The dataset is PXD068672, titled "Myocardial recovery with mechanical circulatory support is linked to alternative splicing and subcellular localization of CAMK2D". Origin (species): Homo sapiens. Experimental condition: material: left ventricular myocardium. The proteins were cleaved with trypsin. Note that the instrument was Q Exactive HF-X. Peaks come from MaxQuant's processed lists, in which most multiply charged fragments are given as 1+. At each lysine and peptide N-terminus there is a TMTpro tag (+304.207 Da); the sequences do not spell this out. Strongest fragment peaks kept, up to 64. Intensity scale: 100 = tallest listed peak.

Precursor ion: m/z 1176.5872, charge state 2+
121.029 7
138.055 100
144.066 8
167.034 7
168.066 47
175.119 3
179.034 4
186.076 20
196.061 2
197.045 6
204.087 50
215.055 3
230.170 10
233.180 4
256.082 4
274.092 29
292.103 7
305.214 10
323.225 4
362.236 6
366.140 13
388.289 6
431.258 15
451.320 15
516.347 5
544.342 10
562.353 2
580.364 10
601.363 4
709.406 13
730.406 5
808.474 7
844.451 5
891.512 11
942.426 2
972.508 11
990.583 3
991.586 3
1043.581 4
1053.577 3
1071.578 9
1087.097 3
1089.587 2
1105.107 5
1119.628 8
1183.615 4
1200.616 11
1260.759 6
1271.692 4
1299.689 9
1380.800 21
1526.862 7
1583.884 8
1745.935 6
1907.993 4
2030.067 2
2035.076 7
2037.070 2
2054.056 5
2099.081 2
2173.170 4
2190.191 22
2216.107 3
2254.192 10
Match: GS[+79.9663]IGENQVEVM[+15.9949]VEEK
Probability: 99%
Chemical formula: C84[13C]14H165N20[15N]4O37PS
Calculated monoisotopic mass: 2351.1577 Da
Precursor error: +0.9 ppm
Cleavages seen: 7 of 14
Protein: Caldesmon (CALD1, Q05682)
Taxon: Homo sapiens
Measured neutral mass: 2351.160 Da
Order not fixed by the main ion series: S2-N6, Q7-V8, E9-M11
Interpreted peaks:
y1: 451.320
y2: 580.364
y3: 709.406
y4: 808.474
y7: 1183.615
b1: 362.236
b6: 942.426
y2-H2O: 562.353
y5-CH4SO: 891.512
y6-CH4SO: 990.583
y7-CH4SO: 1119.628
b2-H3PO4: 431.258
b3-H3PO4: 544.342
b4-H3PO4: 601.363
b5-H3PO4: 730.406
b6-H3PO4: 844.451
b7-H3PO4: 972.508
b8-H3PO4: 1071.578
b9-H3PO4: 1200.616
b10-H3PO4: 1299.689
intact tag: 305.214
y6-CH4SO isotope: 991.586